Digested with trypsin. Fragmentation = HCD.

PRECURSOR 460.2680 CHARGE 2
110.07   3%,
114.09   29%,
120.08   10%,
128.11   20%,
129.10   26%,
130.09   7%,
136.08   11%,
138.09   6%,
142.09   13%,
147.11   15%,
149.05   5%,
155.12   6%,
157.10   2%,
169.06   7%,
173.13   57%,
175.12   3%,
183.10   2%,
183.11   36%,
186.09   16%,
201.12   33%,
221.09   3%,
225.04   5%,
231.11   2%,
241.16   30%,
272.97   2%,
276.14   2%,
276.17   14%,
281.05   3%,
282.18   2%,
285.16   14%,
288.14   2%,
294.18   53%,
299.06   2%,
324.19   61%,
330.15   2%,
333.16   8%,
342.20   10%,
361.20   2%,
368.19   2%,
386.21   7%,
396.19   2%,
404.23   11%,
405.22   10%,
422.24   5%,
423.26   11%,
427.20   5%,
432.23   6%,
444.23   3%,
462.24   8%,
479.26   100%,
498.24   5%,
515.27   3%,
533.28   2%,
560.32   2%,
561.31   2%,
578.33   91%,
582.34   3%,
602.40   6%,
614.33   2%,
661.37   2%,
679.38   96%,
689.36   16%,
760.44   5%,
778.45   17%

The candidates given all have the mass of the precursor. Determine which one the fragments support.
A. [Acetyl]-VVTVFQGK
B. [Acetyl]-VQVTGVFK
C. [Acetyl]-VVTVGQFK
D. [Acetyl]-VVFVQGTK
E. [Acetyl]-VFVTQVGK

[Acetyl]-VVTVGQFK, candidate C. Matches (b and y ions) = 8 for A, 4 for B, 10 for C, 5 for D and 3 for E.

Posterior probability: 99%
Fragment annotation:
147.11 y1
294.18 y2
422.24 y3
479.26 y4
578.33 y5
679.38 y6
778.45 y7
142.09 b1
241.16 b2
342.20 b3
129.10 y1-H2O
130.09 y1-NH3
276.17 y2-H2O
404.23 y3-H2O
405.22 y3-NH3
462.24 y4-NH3
561.31 y5-NH3
661.37 y6-H2O
760.44 y7-H2O
324.19 b3-H2O
423.26 b4-H2O
114.09 a1
157.10 internal VG
173.13 internal VT-CO
183.11 internal VT-H2O
186.09 internal GQ
201.12 internal VT
276.14 internal QF
285.16 internal VGQ
333.16 internal GQF
386.21 internal TVGQ
432.23 internal VGQF
120.08 imm(F)